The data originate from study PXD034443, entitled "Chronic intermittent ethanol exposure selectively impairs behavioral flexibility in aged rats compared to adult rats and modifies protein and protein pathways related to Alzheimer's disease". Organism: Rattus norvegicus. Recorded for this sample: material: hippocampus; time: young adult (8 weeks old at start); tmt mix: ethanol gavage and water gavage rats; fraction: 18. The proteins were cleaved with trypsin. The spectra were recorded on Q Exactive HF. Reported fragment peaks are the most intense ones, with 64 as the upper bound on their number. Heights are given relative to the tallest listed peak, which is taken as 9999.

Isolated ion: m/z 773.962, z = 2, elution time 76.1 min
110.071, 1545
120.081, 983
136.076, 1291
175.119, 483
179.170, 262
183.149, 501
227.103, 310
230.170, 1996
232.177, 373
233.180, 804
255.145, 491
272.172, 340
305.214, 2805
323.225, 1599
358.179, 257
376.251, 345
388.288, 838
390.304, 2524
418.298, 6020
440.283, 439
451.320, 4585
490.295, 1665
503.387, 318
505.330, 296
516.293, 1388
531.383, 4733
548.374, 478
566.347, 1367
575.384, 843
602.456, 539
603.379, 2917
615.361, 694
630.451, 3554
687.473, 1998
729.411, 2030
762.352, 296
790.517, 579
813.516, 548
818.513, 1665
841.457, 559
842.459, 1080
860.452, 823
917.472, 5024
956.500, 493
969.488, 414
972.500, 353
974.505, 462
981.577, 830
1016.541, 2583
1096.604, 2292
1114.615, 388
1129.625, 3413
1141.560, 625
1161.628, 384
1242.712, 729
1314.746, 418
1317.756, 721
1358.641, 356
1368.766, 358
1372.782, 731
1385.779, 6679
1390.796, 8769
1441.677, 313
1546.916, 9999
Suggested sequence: [TMTpro]-ILVGMYDK[TMTpro] (very high)
Modifications: a TMTpro tag on the N-terminus and a TMTpro tag on K8 | Chemical formula: C59[13C]14H121N11[15N]4O18S | Calculated monoisotopic mass: 1545.9086 Da | Explained intensity: 57% | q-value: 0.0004 | Measured neutral mass: 1545.909 Da | Order not shown by the fragments: none
Peaks accounted for:
- y1, 451.320
- y2, 566.347
- y3, 729.411
- y4, 860.452
- y5, 917.472
- y6, 1016.541
- y7, 1129.625
- b1, 418.298
- b2, 531.383
- b3, 630.451
- b4, 687.473
- b5, 818.513
- b6, 981.577
- b7, 1096.604
- a1, 390.304
- a2, 503.387
- a3, 602.456
- a5, 790.517
- p, 1546.916
- imm Y, 136.076
- whole tag, 305.214